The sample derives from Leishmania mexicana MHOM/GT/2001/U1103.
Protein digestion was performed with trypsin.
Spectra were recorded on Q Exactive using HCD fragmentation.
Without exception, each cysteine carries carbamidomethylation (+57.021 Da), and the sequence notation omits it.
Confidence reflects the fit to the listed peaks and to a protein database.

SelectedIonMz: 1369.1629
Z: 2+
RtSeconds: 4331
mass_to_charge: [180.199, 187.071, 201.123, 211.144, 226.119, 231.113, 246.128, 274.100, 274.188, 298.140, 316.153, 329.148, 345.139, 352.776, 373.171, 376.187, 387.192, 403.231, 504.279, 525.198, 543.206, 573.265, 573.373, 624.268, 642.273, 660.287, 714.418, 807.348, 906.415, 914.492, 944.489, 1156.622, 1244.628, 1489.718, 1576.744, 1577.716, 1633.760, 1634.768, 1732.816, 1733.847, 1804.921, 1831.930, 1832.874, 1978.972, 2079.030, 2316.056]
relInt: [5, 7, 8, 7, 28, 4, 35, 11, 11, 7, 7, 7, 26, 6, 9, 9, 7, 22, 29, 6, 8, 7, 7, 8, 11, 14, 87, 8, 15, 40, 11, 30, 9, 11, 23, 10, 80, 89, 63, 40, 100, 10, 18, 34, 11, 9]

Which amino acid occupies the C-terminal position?
Arginine (R).

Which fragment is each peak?
504.279 → y4
714.418 → y6 +PI
944.489 → y8 +TE
1244.628 → y10 +NW
1489.718 → y12 +MN
1576.744 → y13 +S
1633.760 → y14 +G
1732.816 → y15 +V
1831.930 → y16 +V
1978.972 → y17 +F
373.171 → b4
660.287 → b7 +ASE
906.415 → b9 +VF
226.119 → b3-18
642.273 → b7-18
187.071 → internal GE
201.123 → internal IS
211.144 → internal PI
298.140 → internal SEV-18
316.153 → internal SEV
345.139 → internal SGEA
376.187 → internal EVF
1634.768 → y14 isotope

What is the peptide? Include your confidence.
VSGEASEVFVVGSMNNWTEPISLER, probability 0.99

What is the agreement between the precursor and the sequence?
Calc. m/z 1369.1605, error +1.7 ppm.

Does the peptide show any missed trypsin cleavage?
None were missed.

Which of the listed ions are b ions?
b4, b7 and b9.

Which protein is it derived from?
Uncharacterized protein (LMXM_31_3010, E9B384), residues 294 to 318.